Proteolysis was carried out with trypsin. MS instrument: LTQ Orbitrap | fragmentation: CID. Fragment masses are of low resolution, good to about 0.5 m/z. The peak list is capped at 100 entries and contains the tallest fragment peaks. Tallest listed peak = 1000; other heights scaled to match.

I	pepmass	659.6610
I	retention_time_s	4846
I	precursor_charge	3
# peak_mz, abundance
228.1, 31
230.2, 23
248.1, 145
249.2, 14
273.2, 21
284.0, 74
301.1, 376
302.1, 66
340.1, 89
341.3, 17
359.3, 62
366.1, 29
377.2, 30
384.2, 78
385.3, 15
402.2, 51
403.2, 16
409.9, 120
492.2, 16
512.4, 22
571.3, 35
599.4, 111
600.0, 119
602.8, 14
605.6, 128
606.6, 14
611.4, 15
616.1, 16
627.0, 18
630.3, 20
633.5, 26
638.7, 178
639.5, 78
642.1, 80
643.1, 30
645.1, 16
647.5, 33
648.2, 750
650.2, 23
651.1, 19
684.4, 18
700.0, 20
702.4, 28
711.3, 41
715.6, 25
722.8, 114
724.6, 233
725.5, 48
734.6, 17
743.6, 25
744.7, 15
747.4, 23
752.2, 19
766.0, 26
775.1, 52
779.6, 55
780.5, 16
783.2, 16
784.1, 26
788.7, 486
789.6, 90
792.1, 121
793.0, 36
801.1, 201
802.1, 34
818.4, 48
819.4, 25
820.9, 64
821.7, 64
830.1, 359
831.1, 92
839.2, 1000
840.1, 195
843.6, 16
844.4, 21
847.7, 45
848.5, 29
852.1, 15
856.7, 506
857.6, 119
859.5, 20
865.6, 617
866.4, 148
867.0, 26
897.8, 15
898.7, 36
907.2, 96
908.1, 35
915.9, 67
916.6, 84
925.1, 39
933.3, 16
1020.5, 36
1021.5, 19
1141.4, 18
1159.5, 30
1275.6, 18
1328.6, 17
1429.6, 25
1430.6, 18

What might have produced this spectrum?
YHTKGDAALSDAVRDETK
Probability: 0.99

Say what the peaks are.
mz,ion
839.2,y16^2
648.2,y5
865.6,b16^2
856.7,b16-H2O^2
788.7,y15^2
301.1,b2
830.1,y16-H2O^2
724.6,y14^2
801.1,b15^2
638.7,y12^2
248.1,y2
792.1,b15-H2O^2
409.9,y7^2
907.2,b17-H2O^2 or y17^2
384.2,b3-H2O
915.9,b17^2
402.2,b3
818.4,y7
1020.5,y9
377.2,y3
1159.5,b11
702.4,b6
743.6,b14^2
819.4,y7+i
230.2,y2-H2O
747.4,y6
273.2,a2
844.4,b8
1021.5,y9+i
403.2,b3+i
385.3,b3-H2O+i

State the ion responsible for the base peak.
m/z 839.2 is identified as y16^2, representing the last 16 residues (TKGDAALSDAVRDETK), charge 2+.

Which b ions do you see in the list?
b2, b3, b6, b8, b11, b14, b15, b16 and b17.

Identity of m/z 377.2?
It is y3 at m/z 377.2: the last 3 residues (ETK), charge 1+.

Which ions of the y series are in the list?
y2, y3, y5, y6, y7, y9, y12, y14, y15 and y16.